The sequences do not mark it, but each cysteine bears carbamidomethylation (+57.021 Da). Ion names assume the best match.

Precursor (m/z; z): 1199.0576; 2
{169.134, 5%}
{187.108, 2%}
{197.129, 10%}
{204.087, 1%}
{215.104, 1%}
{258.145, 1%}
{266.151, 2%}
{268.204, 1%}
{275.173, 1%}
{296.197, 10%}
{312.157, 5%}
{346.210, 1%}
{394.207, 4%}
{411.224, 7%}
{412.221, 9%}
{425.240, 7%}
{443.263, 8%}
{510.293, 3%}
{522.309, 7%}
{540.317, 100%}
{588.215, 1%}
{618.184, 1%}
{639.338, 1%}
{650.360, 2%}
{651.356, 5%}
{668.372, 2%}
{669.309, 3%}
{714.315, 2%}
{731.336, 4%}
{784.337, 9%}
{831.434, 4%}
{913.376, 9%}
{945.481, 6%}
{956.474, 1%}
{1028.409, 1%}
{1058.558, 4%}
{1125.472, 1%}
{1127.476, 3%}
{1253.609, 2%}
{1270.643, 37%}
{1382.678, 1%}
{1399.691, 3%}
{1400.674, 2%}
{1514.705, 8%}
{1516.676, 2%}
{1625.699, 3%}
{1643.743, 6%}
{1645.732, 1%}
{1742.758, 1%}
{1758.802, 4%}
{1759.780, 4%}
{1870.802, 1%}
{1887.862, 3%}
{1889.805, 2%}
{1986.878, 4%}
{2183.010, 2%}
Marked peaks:
169.134: internal VP-CO
187.108: a2
197.129: internal VP
215.104: b2
258.145: y2-NH3
266.151: internal PPA
275.173: y2
296.197: internal VPV
312.157: b3
346.210: y3
394.207: internal QPPA
411.224: b4
425.240: internal PVVE
443.263: y4
510.293: b5
540.317: y5
639.338: b6
651.356: y6-NH3
668.372: y6
669.309: internal PVVEDE
731.336: internal PDLNYQ
831.434: y7
945.481: y8
1058.558: y9
1127.476: b10
1253.609: y11-NH3
1270.643: y11
1382.678: y12-NH3
1399.691: y12
1514.705: y13
1643.743: y14
1758.802: y15
1870.802: y16-NH3
1887.862: y16
1986.878: y17
2183.010: y19
Likeliest peptide: DVPVVEDEDEPDLNYQPPAQK
Posterior probability: 0.99
Chemical formula: C104H157N25O40
Calculated mass: 2396.1020 Da
Error: -0.5 ppm
Backbone bonds with an ion: 17 of 20
Order not fixed by the main ion series: D1-V2, P11-D12, Q20-K21

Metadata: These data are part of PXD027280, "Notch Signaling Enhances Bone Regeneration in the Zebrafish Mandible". The material is from Danio rerio. Conditions of this sample: material: regenerating mandible tissue. The peptides come from proteins digested with trypsin. These spectra were measured on Q Exactive HF. The peak lists were processed by MaxQuant, which moves fragments of known charge to their 1+ m/z.